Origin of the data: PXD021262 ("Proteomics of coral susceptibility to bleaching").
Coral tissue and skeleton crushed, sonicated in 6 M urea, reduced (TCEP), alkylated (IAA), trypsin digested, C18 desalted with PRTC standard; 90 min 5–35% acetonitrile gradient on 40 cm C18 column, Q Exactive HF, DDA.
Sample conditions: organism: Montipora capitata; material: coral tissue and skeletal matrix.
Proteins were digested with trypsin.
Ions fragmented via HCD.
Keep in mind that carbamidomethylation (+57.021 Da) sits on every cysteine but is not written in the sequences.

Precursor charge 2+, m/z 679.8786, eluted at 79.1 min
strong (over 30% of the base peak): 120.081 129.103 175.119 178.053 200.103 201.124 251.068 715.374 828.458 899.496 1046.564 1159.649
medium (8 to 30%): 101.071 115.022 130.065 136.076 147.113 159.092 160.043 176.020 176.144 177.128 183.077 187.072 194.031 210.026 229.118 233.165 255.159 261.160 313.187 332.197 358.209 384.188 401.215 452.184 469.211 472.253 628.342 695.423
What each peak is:
- 175.119: y1 +R
- 401.215: y3 +PE
- 472.253: y4 +A
- 628.342: y6 +GV
- 715.374: y7 +S
- 828.458: y8 +L
- 899.496: y9 +A
- 1046.564: y10 +F
- 1159.649: y11 +L
- 200.103: b2 +AQ
- 313.187: b3 +L
- 384.188: y3-NH3
- 183.077: b2-NH3
- 201.124: internal-LS
- 233.165: internal-LF-CO
- 261.160: internal-LF
- 332.197: internal-LFA
- 101.071: immonium Q
- 120.081: immonium F
Proposed sequence: AQLFALSGVAPER, near certain
Formula: C61H99N17O18 | Intensity explained: 63% | Bond coverage: 9 of 12 | Precursor neutral mass: 1357.743 Da | Residues the ladder does not order: A1-Q2, G8-V9, P11-E12